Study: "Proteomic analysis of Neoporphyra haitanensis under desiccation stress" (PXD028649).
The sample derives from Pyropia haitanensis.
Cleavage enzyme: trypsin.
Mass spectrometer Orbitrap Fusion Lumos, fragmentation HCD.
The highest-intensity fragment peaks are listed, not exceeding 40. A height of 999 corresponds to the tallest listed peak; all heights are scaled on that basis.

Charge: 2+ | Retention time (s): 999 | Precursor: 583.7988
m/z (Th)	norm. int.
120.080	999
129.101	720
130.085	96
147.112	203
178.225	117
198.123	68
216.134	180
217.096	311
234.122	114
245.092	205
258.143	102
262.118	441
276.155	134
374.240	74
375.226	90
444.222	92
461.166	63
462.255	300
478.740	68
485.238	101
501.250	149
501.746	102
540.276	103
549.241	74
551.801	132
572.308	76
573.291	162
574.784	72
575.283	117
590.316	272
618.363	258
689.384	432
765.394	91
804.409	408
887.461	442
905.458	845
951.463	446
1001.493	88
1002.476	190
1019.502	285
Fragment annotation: 120.080 (immonium F) | 129.101 (y1-H2O) | 130.085 (y1-NH3) | 147.112 (y1) | 198.123 (b2-H2O) | 216.134 (b2) | 374.240 (y3) | 485.238 (b5-CH4SO) | 501.746 (b9-H2O^2) | 540.276 (y9^2) | 549.241 (b5) | 551.801 (p-CH4SO^2) | 574.784 (p-H2O^2) | 575.283 (p-NH3^2) | 618.363 (y5) | 765.394 (y6) | 887.461 (y8-CH4SO) | 951.463 (y8) | 1002.476 (b9-H2O)
Leading candidate: SKGEM[Oxidation]PFNLK
Reliability: near certain
Close rivals: none in contention
Chemical formula: C51H83N13O16S
Mass error: +2.5 ppm
Matched intensity: 48%
Cleavages seen: 6 of 9
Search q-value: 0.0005
Observed mass: 1165.583 Da
Likely interfering peptide: FNTDVQSVEK/2 at m/z 583.79, with 262.118 (b2) | 276.155 (y2) | 375.226 (y3) | 462.255 (y4) | 590.316 (y5) | 689.384 (y6) | 804.409 (y7) | 905.458 (y8) | 1019.502 (y9)